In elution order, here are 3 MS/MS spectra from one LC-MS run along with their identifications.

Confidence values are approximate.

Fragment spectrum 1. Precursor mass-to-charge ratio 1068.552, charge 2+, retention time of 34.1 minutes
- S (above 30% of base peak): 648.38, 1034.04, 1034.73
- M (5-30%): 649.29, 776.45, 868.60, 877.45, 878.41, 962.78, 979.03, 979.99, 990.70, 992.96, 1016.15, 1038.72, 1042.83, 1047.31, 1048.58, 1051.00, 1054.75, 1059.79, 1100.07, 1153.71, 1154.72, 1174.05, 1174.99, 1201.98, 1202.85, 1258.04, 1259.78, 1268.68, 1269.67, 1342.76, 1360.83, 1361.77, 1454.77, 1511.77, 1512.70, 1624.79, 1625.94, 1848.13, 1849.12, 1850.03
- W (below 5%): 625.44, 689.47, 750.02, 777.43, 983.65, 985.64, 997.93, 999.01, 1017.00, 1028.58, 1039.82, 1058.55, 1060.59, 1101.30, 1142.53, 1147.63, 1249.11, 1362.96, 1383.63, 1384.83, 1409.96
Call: VLGLELGADDYLTKPFDNR, high
Backbone bonds with an ion: 12 of 18 | Taxon: Eubacterium limosum
Annotated peaks:
  625.44 b6
  648.38 y5
  649.29 y5 isotope
  776.45 y6
  777.43 y6 isotope
  868.60 b9
  877.45 y7 or y15^2+
  962.78 y17^2+
  983.65 b10
  990.70 y8
  1059.79 p-H2O^2+
  1153.71 y9
  1154.72 y9 isotope
  1259.78 b12
  1268.68 y10
  1269.67 y10 isotope
  1342.76 b13-H2O
  1360.83 b13
  1361.77 b13 isotope
  1383.63 y11
  1454.77 y12
  1511.77 y13
  1512.70 y13 isotope
  1624.79 y14
  1625.94 y14 isotope
  1848.13 b17
  1849.12 b17 isotope

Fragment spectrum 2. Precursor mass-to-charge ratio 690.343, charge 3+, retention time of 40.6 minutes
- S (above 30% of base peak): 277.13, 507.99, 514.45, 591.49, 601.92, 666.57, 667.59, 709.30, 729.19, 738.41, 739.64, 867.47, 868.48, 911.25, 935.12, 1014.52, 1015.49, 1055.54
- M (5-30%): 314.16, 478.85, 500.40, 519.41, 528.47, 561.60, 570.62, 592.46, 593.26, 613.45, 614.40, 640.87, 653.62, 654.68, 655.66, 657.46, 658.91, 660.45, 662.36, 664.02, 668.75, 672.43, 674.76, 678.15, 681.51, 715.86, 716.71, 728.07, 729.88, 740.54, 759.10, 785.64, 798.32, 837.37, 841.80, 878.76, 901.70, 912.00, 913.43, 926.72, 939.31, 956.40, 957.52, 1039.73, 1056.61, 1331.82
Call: TVIWNGPMGVFEFPEFAK, high
Backbone bonds with an ion: 9 of 17 | Taxon: Eubacterium limosum
Annotated peaks:
  314.16 b3
  478.85 b9^2+
  500.40 b4
  507.99 y8^2+
  519.41 b10-H2O^2+
  528.47 b10^2+
  591.49 y5
  592.46 y5 isotope
  601.92 b11^2+
  614.40 b5
  657.46 b12-H2O^2+
  666.57 b12^2+
  738.41 y6
  785.64 y14^2+
  867.47 y7
  868.48 y7 isotope
  878.76 y15^2+
  935.12 y16^2+
  956.40 b9
  957.52 b9 isotope
  1014.52 y8
  1015.49 y8 isotope
  1055.54 b10
  1056.61 b10 isotope

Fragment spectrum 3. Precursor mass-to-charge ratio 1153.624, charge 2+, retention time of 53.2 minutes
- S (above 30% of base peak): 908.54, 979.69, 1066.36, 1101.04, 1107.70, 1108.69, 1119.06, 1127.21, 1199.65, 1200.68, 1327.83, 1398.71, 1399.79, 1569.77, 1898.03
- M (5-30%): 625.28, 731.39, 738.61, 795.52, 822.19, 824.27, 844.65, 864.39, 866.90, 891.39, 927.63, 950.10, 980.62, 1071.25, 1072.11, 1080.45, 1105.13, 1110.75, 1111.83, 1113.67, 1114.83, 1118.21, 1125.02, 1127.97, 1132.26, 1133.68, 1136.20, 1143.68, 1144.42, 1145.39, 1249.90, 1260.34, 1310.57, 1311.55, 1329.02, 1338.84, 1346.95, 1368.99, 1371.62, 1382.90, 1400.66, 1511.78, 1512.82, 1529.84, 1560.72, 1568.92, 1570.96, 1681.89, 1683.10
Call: IGIAAQALGLAQGAFDETVAYVK, fairly high
Backbone bonds with an ion: 8 of 22 | Taxon: Eubacterium limosum
Annotated peaks:
  625.28 b7
  738.61 b8
  795.52 b9
  908.54 b10
  979.69 b11
  980.62 b11 isotope
  1107.70 b12
  1108.69 b12 isotope
  1199.65 y11
  1200.68 y11 isotope
  1327.83 y12
  1329.02 y12 isotope
  1382.90 b15
  1398.71 y13
  1399.79 y13 isotope
  1511.78 y14
  1512.82 y14 isotope
  1568.92 y15
  1681.89 y16
  1898.03 b20

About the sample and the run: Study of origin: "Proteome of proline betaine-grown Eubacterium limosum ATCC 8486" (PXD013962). The sample material stems from Eubacterium limosum. Conditions of this sample: strain: ATCC 8486; material: cells; medium: defined medium with 50 mM proline betaine; treatment: growth substrate proline betaine. Protease for the digest: trypsin. Instrument for these spectra: Orbitrap Fusion. Expect fragment mass errors of up to 0.5 m/z.